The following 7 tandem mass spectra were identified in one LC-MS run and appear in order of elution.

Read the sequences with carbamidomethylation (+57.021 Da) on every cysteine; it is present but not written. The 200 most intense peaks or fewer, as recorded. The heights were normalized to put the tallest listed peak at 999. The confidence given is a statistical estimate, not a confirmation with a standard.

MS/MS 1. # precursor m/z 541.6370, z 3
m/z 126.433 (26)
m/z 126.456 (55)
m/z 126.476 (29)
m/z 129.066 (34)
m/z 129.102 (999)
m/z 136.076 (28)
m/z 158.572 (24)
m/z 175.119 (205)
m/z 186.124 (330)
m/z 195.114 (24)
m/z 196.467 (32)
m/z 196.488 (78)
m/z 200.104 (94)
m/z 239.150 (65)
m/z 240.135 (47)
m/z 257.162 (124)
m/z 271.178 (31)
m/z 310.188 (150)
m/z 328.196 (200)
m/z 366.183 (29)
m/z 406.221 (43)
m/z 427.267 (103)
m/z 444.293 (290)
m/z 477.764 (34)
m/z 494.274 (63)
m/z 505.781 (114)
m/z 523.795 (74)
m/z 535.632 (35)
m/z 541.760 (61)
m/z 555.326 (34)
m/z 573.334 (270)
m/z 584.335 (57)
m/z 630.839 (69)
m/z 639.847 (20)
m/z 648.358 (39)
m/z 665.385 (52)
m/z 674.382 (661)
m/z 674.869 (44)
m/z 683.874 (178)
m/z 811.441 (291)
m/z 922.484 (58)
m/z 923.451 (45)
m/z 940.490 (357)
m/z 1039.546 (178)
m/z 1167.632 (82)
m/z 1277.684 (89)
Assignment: AGKAQKVEHTEGVLR
Estimated probability: 99%
Error: -0.5 ppm
Species: Sordaria macrospora
Explained peaks:
- 175.119: y1
- 444.293: y4
- 573.334: y5
- 674.382: y6
- 811.441: y7
- 406.221: y7++
- 940.490: y8
- 1039.546: y9
- 1167.632: y10
- 584.335: y10++
- 648.358: y11++
- 683.874: y12++
- 129.066: b2
- 257.162: b3
- 328.196: b4
- 271.178: y2-NH3
- 427.267: y4-NH3
- 555.326: y5-H2O
- 922.484: y8-H2O
- 923.451: y8-NH3
- 1277.684: y11-H2O
- 639.847: y11-NH3++
- 674.869: y12-H2O++
- 239.150: b3-H2O
- 240.135: b3-NH3
- 310.188: b4-H2O
- 535.632: parent-H2O+++
- 186.124: internal GK
- 200.104: internal AQ
- 494.274: internal KVEH

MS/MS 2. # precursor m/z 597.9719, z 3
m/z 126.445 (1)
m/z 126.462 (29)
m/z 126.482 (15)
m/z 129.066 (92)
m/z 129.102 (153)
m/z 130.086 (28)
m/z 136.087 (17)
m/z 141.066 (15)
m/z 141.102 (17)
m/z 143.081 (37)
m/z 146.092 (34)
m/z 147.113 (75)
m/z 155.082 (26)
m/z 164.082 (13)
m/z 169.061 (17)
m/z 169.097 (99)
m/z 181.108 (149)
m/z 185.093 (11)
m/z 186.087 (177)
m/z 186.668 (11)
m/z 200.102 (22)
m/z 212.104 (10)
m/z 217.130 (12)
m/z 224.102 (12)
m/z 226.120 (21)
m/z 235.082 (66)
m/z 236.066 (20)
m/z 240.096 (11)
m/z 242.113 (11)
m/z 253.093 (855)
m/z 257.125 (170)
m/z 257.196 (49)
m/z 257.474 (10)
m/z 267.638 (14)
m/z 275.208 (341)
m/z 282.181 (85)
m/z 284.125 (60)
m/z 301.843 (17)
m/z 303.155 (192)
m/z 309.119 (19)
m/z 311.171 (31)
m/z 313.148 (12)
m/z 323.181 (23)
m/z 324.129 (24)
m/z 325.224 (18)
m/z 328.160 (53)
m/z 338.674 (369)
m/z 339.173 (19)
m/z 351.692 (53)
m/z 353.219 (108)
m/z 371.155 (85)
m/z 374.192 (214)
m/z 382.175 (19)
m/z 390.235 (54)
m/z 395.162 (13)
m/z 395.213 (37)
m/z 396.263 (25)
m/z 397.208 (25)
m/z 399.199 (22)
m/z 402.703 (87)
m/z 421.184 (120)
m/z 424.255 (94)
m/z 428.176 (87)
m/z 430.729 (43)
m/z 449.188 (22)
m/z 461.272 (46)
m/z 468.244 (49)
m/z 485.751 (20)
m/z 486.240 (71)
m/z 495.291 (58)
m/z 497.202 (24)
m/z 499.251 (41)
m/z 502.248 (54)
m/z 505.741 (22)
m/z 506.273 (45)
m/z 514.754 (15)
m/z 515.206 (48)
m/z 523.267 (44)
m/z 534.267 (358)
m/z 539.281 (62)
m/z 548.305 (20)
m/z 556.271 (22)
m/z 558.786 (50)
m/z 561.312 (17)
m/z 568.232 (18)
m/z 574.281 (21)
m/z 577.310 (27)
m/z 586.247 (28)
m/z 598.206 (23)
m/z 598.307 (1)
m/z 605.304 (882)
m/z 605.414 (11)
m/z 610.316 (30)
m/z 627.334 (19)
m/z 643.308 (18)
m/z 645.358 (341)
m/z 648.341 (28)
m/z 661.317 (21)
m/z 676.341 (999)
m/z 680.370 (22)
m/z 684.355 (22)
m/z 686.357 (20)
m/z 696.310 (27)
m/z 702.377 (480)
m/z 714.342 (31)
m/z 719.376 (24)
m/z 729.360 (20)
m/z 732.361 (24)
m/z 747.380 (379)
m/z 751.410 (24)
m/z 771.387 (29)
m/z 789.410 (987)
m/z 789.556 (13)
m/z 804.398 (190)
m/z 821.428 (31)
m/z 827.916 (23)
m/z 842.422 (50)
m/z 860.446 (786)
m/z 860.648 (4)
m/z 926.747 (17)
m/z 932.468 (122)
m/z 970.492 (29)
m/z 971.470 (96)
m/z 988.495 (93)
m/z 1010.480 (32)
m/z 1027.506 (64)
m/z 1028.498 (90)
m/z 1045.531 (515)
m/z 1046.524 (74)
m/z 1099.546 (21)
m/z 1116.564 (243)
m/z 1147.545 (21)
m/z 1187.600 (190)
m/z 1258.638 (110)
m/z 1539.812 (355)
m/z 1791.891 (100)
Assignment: HDPALAAAGQASGPSADKK
Estimated probability: 99%
Error: +1.5 ppm
Species: Sordaria macrospora
Explained peaks:
- 147.113: y1
- 275.208: y2
- 390.235: y3
- 461.272: y4
- 548.305: y5
- 645.358: y6
- 323.181: y6++
- 702.377: y7
- 351.692: y7++
- 789.410: y8
- 395.213: y8++
- 860.446: y9
- 430.729: y9++
- 1045.531: y11
- 523.267: y11++
- 1116.564: y12
- 558.786: y12++
- 1187.600: y13
- 1258.638: y14
- 1539.812: y17
- 827.916: y18++
- 253.093: b2
- 421.184: b4
- 534.267: b5
- 267.638: b5++
- 605.304: b6
- 303.155: b6++
- 676.341: b7
- 338.674: b7++
- 747.380: b8
- 374.192: b8++
- 804.398: b9
- 402.703: b9++
- 502.248: b11++
- 1147.545: b13
- 574.281: b13++
- 129.102: y1-H2O
- 130.086: y1-NH3
- 257.196: y2-H2O
- 970.492: y10-H2O
- 971.470: y10-NH3
- 485.751: y10-H2O++
- 486.240: y10-NH3++
- 1028.498: y11-NH3
- 514.754: y11-NH3++
- 1099.546: y12-NH3
- 235.082: b2-H2O
- 506.273: a5
- 577.310: a6
- 648.341: a7
- 1791.891: parent
- 129.066: internal AG
- 141.102: internal PA-CO
- 143.081: internal AA
- 155.082: internal GP
- 169.097: internal PA
- 185.093: internal PS
- 186.087: internal GQ
- 200.102: internal QA
- 224.102: internal SGP-H2O
- 242.113: internal SGP
- 257.125: internal AGQ
- 282.181: internal PAL
- 284.125: internal DPA
- 313.148: internal ASGP
- 328.160: internal AAGQ
- 353.219: internal PALA
- 371.155: internal PSAD
- 397.208: internal DPAL
- 424.255: internal PALAA
- 495.291: internal PALAAA
- 499.251: internal PSADK
- 339.173: b7++ isotope

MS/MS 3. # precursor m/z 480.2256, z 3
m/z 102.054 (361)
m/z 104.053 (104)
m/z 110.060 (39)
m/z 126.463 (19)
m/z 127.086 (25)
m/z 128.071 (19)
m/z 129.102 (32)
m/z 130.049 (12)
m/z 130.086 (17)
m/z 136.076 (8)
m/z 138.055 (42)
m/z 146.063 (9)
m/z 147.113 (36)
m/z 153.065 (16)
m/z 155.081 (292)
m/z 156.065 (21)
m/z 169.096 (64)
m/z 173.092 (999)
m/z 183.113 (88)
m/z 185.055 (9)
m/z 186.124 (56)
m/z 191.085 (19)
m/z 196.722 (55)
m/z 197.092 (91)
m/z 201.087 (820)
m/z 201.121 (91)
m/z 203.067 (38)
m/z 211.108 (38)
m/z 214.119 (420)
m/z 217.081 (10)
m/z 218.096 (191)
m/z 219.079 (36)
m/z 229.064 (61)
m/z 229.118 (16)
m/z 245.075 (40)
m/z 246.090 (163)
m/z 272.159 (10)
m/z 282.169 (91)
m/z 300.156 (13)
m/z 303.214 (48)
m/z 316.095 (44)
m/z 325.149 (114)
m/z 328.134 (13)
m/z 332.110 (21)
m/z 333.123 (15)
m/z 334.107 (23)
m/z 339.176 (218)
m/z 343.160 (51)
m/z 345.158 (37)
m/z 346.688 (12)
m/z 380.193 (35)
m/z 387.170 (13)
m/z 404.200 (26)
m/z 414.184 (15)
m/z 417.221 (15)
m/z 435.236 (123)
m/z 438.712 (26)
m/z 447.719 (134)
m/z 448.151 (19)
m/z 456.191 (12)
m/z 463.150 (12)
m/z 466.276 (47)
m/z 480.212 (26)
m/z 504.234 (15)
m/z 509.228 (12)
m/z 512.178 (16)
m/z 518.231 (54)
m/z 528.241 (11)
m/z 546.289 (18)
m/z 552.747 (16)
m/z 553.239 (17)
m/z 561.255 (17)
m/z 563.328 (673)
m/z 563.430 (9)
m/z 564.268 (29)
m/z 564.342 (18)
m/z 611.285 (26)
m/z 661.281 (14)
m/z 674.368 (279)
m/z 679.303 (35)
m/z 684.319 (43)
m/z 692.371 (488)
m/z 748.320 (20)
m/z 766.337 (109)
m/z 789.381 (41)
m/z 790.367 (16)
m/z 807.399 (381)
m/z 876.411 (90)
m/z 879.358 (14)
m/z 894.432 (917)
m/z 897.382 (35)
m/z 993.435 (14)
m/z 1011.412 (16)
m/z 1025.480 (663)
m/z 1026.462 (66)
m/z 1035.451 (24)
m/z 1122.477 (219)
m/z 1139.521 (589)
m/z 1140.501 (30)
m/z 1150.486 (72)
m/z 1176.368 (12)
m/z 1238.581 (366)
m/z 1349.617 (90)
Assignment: AEVNMSDEPYRK
Estimated probability: 99%
Error: -0.6 ppm
Species: Sordaria macrospora
Explained peaks:
- 147.113: y1
- 303.214: y2
- 466.276: y3
- 563.328: y4
- 282.169: y4++
- 692.371: y5
- 346.688: y5++
- 807.399: y6
- 404.200: y6++
- 894.432: y7
- 447.719: y7++
- 1025.480: y8
- 1139.521: y9
- 1238.581: y10
- 684.319: y11++
- 201.087: b2
- 300.156: b3
- 129.102: y1-H2O
- 130.086: y1-NH3
- 674.368: y5-H2O
- 789.381: y6-H2O
- 790.367: y6-NH3
- 438.712: y7-H2O++
- 504.234: y8-H2O++
- 561.255: y9-H2O++
- 611.285: y10-NH3++
- 1349.617: y11-H2O
- 173.092: a2
- 272.159: a3
- 185.055: internal SD-H2O
- 186.124: internal VN-CO
- 191.085: internal MS-CO
- 203.067: internal SD
- 211.108: internal EV-H2O
- 214.119: internal VN
- 217.081: internal DE-CO
- 218.096: internal NM-CO
- 219.079: internal MS
- 229.118: internal EV
- 245.075: internal DE
- 246.090: internal NM
- 316.095: internal MSD-H2O
- 325.149: internal EVN-H2O
- 332.110: internal SDE
- 333.123: internal NMS
- 334.107: internal MSD
- 343.160: internal EVN
- 345.158: internal VNM
- 417.221: internal PYR
- 448.151: internal NMSD
- 463.150: internal MSDE
- 102.054: imm(E)
- 104.053: imm(M)
- 136.076: imm(Y)

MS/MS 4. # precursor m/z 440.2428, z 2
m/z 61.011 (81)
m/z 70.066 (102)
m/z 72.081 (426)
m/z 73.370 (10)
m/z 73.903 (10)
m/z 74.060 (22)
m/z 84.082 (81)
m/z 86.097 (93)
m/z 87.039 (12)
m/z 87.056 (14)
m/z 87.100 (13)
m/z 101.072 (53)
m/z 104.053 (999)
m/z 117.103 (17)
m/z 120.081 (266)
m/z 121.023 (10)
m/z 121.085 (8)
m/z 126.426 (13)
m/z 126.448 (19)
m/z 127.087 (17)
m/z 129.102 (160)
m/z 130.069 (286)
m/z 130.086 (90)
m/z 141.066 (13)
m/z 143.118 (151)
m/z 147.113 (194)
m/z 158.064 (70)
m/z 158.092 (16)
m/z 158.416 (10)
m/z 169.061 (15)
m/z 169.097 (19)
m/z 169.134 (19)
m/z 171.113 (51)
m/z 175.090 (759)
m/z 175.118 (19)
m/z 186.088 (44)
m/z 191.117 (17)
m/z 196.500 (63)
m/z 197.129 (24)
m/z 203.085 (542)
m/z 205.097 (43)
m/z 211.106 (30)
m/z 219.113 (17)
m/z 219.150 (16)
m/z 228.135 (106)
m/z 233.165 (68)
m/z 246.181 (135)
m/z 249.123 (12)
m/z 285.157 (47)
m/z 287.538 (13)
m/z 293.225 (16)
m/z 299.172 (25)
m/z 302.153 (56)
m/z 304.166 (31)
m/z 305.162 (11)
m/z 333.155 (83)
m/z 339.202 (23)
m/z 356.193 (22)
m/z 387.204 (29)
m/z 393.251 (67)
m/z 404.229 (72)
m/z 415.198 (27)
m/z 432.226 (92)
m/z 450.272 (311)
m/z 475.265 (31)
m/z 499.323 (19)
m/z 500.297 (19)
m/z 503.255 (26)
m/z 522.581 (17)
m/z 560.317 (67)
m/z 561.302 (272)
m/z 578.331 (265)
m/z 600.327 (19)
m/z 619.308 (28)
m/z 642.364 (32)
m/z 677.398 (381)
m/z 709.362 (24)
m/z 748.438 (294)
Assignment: MAVQGFVK
Estimated probability: 99%
Error: +3.0 ppm
Explained peaks:
- 147.113: y1
- 246.181: y2
- 393.251: y3
- 450.272: y4
- 578.331: y5
- 677.398: y6
- 339.202: y6++
- 748.438: y7
- 203.085: b2
- 302.153: b3
- 129.102: y1-H2O
- 130.086: y1-NH3
- 561.302: y5-NH3
- 175.090: a2
- 143.118: internal AV-CO
- 158.092: internal QG-CO
- 171.113: internal AV
- 186.088: internal QG
- 205.097: internal GF
- 228.135: internal VQ
- 285.157: internal VQG
- 299.172: internal AVQ
- 304.166: internal GFV
- 333.155: internal QGF
- 356.193: internal AVQG
- 432.226: internal VQGF
- 72.081: imm(V)
- 84.082: imm(K-NH3)
- 101.072: imm(Q)
- 104.053: imm(M)
- 120.081: imm(F)
- 121.085: imm(F) isotope

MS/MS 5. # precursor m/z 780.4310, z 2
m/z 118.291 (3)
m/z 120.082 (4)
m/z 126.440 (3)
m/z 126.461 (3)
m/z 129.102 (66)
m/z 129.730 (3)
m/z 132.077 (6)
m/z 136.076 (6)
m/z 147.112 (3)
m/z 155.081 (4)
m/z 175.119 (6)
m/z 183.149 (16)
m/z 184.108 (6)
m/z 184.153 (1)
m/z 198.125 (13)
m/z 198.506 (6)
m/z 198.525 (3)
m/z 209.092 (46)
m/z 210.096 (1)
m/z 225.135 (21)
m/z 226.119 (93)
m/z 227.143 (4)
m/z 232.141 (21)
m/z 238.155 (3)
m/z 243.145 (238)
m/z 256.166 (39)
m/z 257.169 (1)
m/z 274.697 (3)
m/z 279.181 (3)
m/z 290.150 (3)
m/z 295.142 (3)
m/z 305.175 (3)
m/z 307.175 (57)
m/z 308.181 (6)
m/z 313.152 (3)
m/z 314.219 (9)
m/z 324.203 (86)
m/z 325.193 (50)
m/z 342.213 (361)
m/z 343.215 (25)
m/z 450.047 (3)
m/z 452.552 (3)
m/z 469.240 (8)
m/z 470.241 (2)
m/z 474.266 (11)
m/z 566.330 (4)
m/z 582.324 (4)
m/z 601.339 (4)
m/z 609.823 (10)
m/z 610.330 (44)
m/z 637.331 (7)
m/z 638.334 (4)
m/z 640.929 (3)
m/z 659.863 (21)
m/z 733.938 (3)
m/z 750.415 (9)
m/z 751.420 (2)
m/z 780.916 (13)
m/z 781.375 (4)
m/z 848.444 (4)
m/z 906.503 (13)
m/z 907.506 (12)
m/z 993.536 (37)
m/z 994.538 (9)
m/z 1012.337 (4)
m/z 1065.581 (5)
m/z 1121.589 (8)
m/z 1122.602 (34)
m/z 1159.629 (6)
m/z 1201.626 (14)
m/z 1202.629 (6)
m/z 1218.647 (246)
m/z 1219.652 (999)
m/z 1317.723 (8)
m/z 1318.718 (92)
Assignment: NKVPGASGVLYLEGR
Estimated probability: 90%
Error: +0.5 ppm
Species: Sordaria macrospora
Explained peaks:
- 175.119: y1
- 232.141: y2
- 474.266: y4
- 637.331: y5
- 750.415: y6
- 906.503: y8
- 993.536: y9
- 1121.589: y11
- 1218.647: y12
- 609.823: y12++
- 1317.723: y13
- 243.145: b2
- 342.213: b3
- 1201.626: y12-NH3
- 225.135: b2-H2O
- 226.119: b2-NH3
- 324.203: b3-H2O
- 314.219: a3
- 155.081: internal PG
- 313.152: internal PGAS
- 469.240: internal PGASGV
- 136.076: imm(Y)
- 343.215: b3 isotope
- 470.241: internal PGASGV isotope
- 638.334: y5 isotope
- 751.420: y6 isotope
- 907.506: y8 isotope
- 994.538: y9 isotope
- 1202.629: y12-NH3 isotope

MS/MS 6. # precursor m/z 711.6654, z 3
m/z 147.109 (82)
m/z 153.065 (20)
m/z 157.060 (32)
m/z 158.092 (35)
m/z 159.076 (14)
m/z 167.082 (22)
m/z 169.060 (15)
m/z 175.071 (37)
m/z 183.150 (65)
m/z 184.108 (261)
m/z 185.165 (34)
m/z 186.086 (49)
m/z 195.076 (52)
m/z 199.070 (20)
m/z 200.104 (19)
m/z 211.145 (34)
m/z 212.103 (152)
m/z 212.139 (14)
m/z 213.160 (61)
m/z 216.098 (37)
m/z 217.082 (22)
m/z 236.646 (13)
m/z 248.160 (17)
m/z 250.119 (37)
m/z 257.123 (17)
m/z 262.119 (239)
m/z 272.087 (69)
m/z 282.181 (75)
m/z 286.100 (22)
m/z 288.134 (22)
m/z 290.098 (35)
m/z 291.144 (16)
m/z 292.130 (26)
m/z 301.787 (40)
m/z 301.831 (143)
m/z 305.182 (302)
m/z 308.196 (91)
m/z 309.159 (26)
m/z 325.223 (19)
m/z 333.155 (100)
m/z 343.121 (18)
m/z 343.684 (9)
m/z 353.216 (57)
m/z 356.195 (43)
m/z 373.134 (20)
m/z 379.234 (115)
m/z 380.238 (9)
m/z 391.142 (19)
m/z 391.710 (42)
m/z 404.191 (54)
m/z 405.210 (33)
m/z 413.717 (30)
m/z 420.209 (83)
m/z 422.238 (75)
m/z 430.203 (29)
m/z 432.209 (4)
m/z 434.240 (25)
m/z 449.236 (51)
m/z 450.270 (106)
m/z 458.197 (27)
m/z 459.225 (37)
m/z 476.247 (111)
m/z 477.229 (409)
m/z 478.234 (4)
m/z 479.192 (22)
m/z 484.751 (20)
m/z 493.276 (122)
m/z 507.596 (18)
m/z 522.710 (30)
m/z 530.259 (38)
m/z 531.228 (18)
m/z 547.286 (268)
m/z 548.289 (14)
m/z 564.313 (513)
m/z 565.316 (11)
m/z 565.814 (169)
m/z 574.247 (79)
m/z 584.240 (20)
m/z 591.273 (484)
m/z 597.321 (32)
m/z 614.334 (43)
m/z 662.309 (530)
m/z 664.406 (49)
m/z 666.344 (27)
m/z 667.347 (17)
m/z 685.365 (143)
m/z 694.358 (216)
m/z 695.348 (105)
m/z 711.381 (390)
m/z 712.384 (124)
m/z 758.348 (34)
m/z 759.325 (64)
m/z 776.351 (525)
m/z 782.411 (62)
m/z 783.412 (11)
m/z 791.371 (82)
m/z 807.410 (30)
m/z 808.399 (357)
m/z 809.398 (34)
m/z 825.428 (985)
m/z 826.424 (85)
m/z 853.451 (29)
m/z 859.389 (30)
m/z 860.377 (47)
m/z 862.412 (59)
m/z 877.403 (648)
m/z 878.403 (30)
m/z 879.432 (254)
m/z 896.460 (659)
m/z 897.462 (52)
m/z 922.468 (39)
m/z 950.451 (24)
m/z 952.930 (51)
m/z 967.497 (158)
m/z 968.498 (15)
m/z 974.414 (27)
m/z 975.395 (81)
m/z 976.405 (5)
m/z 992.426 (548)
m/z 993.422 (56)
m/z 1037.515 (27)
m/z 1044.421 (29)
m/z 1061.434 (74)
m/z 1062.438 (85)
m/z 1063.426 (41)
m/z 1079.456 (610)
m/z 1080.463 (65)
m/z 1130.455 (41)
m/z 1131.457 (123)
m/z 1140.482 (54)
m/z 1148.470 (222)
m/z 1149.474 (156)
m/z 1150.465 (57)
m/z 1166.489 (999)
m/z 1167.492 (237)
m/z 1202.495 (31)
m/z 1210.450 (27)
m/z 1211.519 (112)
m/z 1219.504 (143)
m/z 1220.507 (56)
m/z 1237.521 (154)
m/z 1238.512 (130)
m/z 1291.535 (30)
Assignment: NPPLAAFNAASSDTNANGDGTK
Estimated probability: 99%
Error: -1.2 ppm
Species: Sordaria macrospora
Explained peaks:
- 248.160: y2
- 305.182: y3
- 420.209: y4
- 477.229: y5
- 591.273: y6
- 662.309: y7
- 776.351: y8
- 877.403: y9
- 992.426: y10
- 1079.456: y11
- 1166.489: y12
- 1237.521: y13
- 212.103: b2
- 309.159: b3
- 422.238: b4
- 493.276: b5
- 564.313: b6
- 825.428: b8
- 896.460: b9
- 967.497: b10
- 574.247: y6-NH3
- 758.348: y8-H2O
- 759.325: y8-NH3
- 859.389: y9-H2O
- 860.377: y9-NH3
- 974.414: y10-H2O
- 975.395: y10-NH3
- 1062.438: y11-NH3
- 531.228: y11-H2O++
- 1148.470: y12-H2O
- 1291.535: y14-NH3
- 952.930: y20-NH3++
- 195.076: b2-NH3
- 291.144: b3-H2O
- 292.130: b3-NH3
- 405.210: b4-NH3
- 476.247: b5-NH3
- 547.286: b6-NH3
- 694.358: b7-NH3
- 807.410: b8-H2O
- 808.399: b8-NH3
- 879.432: b9-NH3
- 184.108: a2
- 157.060: internal SS-H2O
- 158.092: internal NA-CO
- 159.076: internal AS
- 175.071: internal SS
- 183.150: internal PL-CO
- 186.086: internal NA
- 199.070: internal DT-H2O
- 211.145: internal PL
- 216.098: internal TN
- 217.082: internal DT
- 257.123: internal NAA
- 262.119: internal FN
- 272.087: internal SSD-H2O
- 282.181: internal PLA
- 290.098: internal SSD
- 308.196: internal PPL
- 333.155: internal AFN
- 353.216: internal PLAA
- 379.234: internal PPLA
- 391.142: internal SSDT
- 404.191: internal AAFN
- 450.270: internal PPLAA
- 380.238: internal PPLA isotope
- 478.234: y5 isotope
- 548.289: b6-NH3 isotope
- 565.316: b6 isotope
- 809.398: b8-NH3 isotope
- 826.424: b8 isotope
- 878.403: y9 isotope
- 897.462: b9 isotope
- 968.498: b10 isotope
- 976.405: y10-NH3 isotope
- 993.422: y10 isotope
- 1080.463: y11 isotope
- 1149.474: y12-H2O isotope
- 1167.492: y12 isotope

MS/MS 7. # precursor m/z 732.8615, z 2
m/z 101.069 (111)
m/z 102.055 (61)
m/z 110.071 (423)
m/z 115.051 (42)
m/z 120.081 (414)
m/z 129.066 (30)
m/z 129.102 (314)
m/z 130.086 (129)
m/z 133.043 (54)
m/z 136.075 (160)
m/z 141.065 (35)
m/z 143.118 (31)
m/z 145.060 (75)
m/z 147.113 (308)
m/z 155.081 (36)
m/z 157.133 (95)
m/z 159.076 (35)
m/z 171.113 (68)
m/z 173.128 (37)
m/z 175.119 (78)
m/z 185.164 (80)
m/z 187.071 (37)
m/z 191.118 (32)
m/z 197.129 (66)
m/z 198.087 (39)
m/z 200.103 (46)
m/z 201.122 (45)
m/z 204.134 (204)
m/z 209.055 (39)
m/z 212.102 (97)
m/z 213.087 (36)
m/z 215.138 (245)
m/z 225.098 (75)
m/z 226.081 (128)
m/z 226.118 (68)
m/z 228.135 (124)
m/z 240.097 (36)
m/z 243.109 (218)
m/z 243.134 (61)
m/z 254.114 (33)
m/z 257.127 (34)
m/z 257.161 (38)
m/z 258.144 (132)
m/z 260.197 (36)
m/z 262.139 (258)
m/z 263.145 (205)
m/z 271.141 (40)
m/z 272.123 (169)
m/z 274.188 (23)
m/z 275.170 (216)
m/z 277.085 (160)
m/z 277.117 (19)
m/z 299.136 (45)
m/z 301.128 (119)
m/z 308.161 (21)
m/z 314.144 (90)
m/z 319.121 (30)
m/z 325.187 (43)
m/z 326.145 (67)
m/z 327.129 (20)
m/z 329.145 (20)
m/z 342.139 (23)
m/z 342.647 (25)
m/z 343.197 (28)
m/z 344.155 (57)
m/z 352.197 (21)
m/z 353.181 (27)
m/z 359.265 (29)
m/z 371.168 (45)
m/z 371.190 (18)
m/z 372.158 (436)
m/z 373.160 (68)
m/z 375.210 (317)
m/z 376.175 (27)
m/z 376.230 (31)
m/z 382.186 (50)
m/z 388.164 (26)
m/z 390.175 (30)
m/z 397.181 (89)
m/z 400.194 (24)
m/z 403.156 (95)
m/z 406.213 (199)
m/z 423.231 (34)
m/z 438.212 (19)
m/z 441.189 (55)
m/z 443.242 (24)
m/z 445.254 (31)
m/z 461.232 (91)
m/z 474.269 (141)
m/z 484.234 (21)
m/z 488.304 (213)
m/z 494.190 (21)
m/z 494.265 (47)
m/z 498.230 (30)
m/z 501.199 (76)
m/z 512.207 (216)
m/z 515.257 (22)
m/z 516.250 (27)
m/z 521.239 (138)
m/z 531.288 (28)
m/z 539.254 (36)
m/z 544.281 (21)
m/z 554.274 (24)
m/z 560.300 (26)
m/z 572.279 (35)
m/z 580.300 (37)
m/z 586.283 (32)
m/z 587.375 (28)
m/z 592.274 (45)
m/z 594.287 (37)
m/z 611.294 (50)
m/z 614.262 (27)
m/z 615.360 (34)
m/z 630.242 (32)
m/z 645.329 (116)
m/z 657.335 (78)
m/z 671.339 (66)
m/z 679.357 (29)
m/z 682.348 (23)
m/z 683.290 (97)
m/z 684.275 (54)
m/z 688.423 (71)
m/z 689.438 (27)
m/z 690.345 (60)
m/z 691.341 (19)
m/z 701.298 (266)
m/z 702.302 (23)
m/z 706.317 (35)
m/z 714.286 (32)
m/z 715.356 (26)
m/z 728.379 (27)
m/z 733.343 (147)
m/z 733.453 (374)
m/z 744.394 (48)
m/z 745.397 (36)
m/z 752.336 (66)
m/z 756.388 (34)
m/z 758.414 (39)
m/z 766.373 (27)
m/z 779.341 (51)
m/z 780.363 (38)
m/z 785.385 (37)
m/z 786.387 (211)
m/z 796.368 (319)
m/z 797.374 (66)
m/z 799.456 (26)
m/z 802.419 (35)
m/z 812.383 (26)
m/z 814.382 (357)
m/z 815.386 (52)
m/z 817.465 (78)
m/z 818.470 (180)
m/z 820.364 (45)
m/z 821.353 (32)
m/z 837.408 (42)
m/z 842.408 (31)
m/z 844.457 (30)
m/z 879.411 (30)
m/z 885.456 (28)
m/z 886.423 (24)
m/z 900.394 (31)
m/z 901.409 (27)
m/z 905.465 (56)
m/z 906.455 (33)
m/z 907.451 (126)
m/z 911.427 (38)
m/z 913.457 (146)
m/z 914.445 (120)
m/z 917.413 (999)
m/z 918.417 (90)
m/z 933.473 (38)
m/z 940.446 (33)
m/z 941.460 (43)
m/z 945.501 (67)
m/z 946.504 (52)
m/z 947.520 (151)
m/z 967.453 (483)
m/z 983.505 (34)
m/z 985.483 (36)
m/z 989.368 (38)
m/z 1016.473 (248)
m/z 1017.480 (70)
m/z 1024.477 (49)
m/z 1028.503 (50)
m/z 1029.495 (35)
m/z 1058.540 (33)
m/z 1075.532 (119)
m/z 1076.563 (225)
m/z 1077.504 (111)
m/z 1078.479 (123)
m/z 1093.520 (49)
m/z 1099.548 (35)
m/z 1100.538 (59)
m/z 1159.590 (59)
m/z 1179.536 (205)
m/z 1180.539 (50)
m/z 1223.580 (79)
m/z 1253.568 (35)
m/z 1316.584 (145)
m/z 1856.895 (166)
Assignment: EIM[Oxidation]EEETVILDK
Estimated probability: 99%
Error: +1.3 ppm
Species: Sordaria macrospora
Explained peaks:
- 147.113: y1
- 262.139: y2
- 488.304: y4
- 587.375: y5
- 688.423: y6
- 817.465: y7
- 243.134: b2
- 129.102: y1-H2O
- 130.086: y1-NH3
- 799.456: y7-H2O
- 372.158: b3-H2O
- 501.199: b4-H2O
- 630.242: b5-H2O
- 102.055: a1
- 215.138: a2
- 373.160: b3-H2O isotope

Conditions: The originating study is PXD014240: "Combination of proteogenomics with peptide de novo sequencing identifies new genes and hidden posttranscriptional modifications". The sample comes from Sordaria macrospora. Recorded for this sample: strain: R19027 (wild type); genotype: wild type; genome: PRJNA391581; material: mycelium; time: 7 days; medium: BMM liquid medium; method: trypsin digestion, pH 8. Protein cleavage by trypsin.